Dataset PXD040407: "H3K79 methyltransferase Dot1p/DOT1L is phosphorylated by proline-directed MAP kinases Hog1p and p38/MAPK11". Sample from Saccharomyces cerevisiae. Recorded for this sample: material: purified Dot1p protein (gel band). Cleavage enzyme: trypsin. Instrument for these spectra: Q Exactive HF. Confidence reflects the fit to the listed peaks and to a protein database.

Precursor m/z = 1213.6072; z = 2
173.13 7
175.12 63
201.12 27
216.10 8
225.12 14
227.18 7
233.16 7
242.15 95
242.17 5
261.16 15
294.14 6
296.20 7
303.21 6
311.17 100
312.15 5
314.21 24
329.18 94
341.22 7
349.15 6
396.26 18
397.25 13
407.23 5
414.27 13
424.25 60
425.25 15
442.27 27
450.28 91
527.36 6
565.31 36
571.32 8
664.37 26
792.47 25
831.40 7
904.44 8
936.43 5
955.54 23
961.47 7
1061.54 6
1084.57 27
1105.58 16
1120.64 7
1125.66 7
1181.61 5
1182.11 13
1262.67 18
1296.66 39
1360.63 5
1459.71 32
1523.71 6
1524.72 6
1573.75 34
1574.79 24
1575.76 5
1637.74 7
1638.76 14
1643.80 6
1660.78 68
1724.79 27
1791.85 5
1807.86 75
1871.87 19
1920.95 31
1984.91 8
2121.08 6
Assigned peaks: 175.12: y1 +R | 303.21: y2 +K | 450.28: y3 +F | 565.31: y4 +D | 664.37: y5 +V | 792.47: y6 +K | 955.54: y7 +Y | 1084.57: y8 +E | 1523.71: y11 +YM[+15.9949]E | 1724.79: y13 +SN | 1871.87: y14 +F | 936.43: y14 2+ | 242.15: b2 +LQ | 329.18: b3 +S | 442.27: b4 +I | 1296.66: y10-CH4SO | 1459.71: y11-CH4SO | 1573.75: y12-CH4SO | 1660.78: y13-CH4SO | 1807.86: y14-CH4SO | 904.44: y14-CH4SO 2+ | 1920.95: y15-CH4SO | 225.12: b2-NH3 | 311.17: b3-H2O | 312.15: b3-NH3 | 424.25: b4-H2O | 414.27: a4 | 1181.61: prec-CH4SO 2+ | 173.13: internal SI-CO | 201.12: internal SI | 216.10: internal QS | 227.18: internal IL | 233.16: internal LF-CO | 261.16: internal LF | 296.20: internal SIL-H2O | 314.21: internal SIL | 349.15: internal FSN | 1182.11: prec-CH4SO 2+ isotope | 1524.72: y11 isotope
Peptide call: LQSILFSNYM[+15.9949]EEYKVDFKR (confident, 99%)
Chemical formula: C111H168N26O33S; Calculated monoisotopic mass: 2425.1988 Da; Backbone bonds with an ion: 14 of 18; Stretches of unproven order: L1-Q2, S7-N8, Y9-E11